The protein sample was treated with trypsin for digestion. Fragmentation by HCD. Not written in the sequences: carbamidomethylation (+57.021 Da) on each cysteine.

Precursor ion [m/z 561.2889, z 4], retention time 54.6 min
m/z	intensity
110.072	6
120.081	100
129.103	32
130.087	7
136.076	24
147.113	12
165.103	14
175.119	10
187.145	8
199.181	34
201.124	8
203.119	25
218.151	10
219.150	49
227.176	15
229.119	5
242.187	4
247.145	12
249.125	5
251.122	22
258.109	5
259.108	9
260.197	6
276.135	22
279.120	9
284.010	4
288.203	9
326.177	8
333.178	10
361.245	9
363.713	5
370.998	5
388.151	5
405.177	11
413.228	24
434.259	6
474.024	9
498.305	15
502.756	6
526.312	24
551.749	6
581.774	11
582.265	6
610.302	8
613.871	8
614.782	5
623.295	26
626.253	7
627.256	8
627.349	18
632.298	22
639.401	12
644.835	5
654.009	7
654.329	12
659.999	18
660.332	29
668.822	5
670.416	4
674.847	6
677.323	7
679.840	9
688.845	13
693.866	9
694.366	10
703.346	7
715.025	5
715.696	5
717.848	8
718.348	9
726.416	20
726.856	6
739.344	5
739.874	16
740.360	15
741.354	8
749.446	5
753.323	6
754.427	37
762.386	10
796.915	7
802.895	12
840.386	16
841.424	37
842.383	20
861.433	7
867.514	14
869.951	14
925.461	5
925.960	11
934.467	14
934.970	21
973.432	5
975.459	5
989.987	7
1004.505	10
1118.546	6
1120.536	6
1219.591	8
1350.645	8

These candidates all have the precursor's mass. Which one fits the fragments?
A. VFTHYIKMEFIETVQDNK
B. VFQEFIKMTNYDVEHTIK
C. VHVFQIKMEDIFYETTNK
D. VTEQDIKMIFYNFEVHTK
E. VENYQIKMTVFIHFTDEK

Answer: B

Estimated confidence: 0.99
Identified fragments:
- imm H, 110.072
- imm F, 120.081
- y1-H2O, 129.103
- y1-NH3, 130.087
- imm Y, 136.076
- y1, 147.113
- a2, 219.150
- y2-H2O, 242.187
- b2, 247.145
- y2, 260.197
- y3, 361.245
- y6++, 363.713
- internal FQE, 405.177
- y4, 498.305
- y8++, 502.756
- y10++, 610.302
- y5, 627.349
- y17+++, 715.025
- y6, 726.416
- y12++, 739.874
- y14-NH3++, 861.433
- y14++, 869.951
- y15-H2O++, 925.461
- y15-NH3++, 925.960
- y15++, 934.467
- y15++ M+1, 934.970
- y16-NH3++, 989.987
- y8, 1004.505
- y9, 1118.546
- y10, 1219.591
- y11, 1350.645